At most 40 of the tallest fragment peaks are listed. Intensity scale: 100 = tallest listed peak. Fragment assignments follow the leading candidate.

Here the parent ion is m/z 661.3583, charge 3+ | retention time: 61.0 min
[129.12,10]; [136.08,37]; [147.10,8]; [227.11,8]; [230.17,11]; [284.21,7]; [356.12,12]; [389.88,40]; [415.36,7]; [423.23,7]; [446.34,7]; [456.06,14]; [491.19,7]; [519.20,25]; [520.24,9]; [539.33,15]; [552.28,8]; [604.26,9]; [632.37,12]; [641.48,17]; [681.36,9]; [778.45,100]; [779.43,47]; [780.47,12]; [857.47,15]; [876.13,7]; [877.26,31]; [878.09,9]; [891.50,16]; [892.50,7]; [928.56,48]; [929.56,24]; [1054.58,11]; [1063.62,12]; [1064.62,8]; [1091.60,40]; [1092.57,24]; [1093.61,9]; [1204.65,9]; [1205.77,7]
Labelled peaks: 147.10 [y1 +K] | 423.23 [y3 +YI] | 552.28 [y4 +E] | 681.36 [y5 +E] | 778.45 [y6 +P] | 389.88 [y6²⁺] | 891.50 [y7 +L] | 446.34 [y7²⁺] | 1054.58 [y8 +Y] | 877.26 [y15²⁺] | 230.17 [b2 +TQ] | 857.47 [b8] | 928.56 [b9 +A] | 1091.60 [b10 +Y] | 1204.65 [b11 +L] | 129.12 [y1-H2O] | 456.06 [b9-H2O²⁺] | 1063.62 [a10] | 136.08 [imm. Y] | 779.43 [y6 13C] | 892.50 [y7 13C] | 929.56 [b9 13C] | 1092.57 [b10 13C] | 1205.77 [b11 13C]
Candidate: TQTVRGTLAYLPEEYIK [0.99]
Mods: none; Formula: C90H144N22O28; Calculated monoisotopic mass: 1981.0520 Da; Error: +0.5 ppm; Protein: Interleukin-1 receptor-associated kinase 1 (IRAK1, P51617); Protein positions: 381-397; Species: Homo sapiens; Measured neutral mass: 1981.053 Da

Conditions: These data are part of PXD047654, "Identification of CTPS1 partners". Sample origin: Homo sapiens. Sample conditions: strain: HEK293T; material: cells; extract: GFP-Trap immunoprecipitate, on-bead tryptic digest. Proteolytic enzyme: trypsin. Tandem mass spectra were obtained on Orbitrap Fusion by means of HCD fragmentation. Fragment m/z values are accurate only to about 0.5.